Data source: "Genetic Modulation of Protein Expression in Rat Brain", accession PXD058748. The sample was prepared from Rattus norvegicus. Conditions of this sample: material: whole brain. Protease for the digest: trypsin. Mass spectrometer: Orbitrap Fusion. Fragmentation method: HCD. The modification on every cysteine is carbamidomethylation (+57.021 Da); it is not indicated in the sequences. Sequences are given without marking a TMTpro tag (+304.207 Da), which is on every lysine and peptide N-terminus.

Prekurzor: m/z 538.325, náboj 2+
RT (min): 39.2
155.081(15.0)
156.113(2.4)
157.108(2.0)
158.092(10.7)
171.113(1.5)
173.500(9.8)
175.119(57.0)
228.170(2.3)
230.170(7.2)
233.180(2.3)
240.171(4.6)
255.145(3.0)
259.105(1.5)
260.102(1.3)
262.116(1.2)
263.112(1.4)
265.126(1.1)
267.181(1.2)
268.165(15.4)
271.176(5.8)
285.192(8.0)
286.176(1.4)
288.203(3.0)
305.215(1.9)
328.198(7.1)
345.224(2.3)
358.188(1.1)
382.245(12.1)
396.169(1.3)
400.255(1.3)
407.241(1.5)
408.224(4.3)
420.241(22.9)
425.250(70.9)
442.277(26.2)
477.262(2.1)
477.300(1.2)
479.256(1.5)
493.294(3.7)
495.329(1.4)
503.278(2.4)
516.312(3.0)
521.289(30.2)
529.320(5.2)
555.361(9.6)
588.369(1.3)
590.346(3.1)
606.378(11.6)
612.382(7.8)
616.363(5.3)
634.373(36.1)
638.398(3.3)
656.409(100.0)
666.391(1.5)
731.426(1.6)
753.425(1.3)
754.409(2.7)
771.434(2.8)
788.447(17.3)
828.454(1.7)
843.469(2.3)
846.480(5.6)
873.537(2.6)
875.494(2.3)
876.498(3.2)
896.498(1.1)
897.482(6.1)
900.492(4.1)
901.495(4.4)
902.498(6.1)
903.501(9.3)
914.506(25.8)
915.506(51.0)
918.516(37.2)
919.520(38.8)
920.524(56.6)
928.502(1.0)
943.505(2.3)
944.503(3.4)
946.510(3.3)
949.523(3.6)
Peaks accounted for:
y6+	656.41
y4-NH3+	425.25
y1+	175.12
b3+	634.37
b2+	521.29
y4+	442.28
b1+	420.24
b5+	788.45
internal LPG	268.17
internal PG	155.08
a3+	606.38
y1-NH3+	158.09
y5+	555.36
y3-NH3+	328.20
y2-NH3+	271.18
b3-H2O+	616.36
p-H2O++	529.32
a2+	493.29
y6-H2O+	638.40
y2+	288.20
b2-H2O+	503.28
y3+	345.22
y1-H2O+	157.11
tag ion	305.22
b4+	731.43
internal GL	171.11
Proposed peptides: {"DTLPGLR": "firm, 99%"}
Modified residues: only the fixed ones
Elemental formula: C41[13C]7H83N11[15N]2O14
Theoretical neutral mass: 1074.6358 Da
Backbone bonds with an ion: 6 of 6
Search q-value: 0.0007
From protein: Dynamin-1 (Dnm1, P21575)
Species: Rattus norvegicus
Neutral mass: 1074.635 Da